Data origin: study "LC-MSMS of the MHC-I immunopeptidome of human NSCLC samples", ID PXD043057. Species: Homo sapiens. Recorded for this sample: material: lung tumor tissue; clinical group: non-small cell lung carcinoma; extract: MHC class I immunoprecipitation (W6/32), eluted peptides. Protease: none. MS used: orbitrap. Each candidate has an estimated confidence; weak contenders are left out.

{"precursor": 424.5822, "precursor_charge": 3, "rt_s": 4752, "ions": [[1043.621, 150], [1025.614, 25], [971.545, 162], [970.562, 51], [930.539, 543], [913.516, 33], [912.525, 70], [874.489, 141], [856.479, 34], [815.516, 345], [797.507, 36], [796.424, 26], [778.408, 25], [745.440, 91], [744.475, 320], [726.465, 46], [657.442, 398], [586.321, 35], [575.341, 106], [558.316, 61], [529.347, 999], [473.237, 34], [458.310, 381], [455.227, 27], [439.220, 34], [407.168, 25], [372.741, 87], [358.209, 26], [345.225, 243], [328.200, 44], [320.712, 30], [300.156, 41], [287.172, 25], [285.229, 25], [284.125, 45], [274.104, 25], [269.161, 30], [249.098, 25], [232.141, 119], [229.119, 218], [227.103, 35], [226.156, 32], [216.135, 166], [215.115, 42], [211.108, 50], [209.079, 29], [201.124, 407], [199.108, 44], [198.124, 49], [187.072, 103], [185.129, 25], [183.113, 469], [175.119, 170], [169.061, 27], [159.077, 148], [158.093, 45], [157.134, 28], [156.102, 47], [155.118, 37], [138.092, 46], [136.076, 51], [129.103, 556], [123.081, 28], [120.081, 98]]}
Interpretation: EVLDASKALLGR
Confidence: 0.99
Mass error: +0.2 ppm
Backbone bonds with an ion: 10 of 11
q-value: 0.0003
Source protein: Signal transducer and activator of transcription 2 (STAT2, P52630)
Organism: Homo sapiens
Neutral mass: 1270.725 Da
Ion assignments:
- 175.119: y1
- 232.141: y2
- 345.225: y3
- 458.310: y4
- 529.347: y5
- 657.442: y6
- 744.475: y7
- 372.741: y7++
- 815.516: y8
- 930.539: y9
- 1043.621: y10
- 229.119: b2
- 158.093: y1-NH3
- 215.115: y2-NH3
- 328.200: y3-NH3
- 320.712: y6-NH3++
- 726.465: y7-H2O
- 797.507: y8-H2O
- 912.525: y9-H2O
- 913.516: y9-NH3
- 1025.614: y10-H2O
- 211.108: b2-H2O
- 439.220: b4-H2O
- 796.424: b8-H2O
- 201.124: a2
- 157.134: int. AL-CO
- 159.077: int. AS
- 185.129: int. AL
- 187.072: int. DA
- 198.124: int. SK-H2O
- 216.135: int. SK
- 269.161: int. ASK-H2O
- 274.104: int. DAS
- 287.172: int. ASK
- 300.156: int. LDA
- 358.209: int. ASKA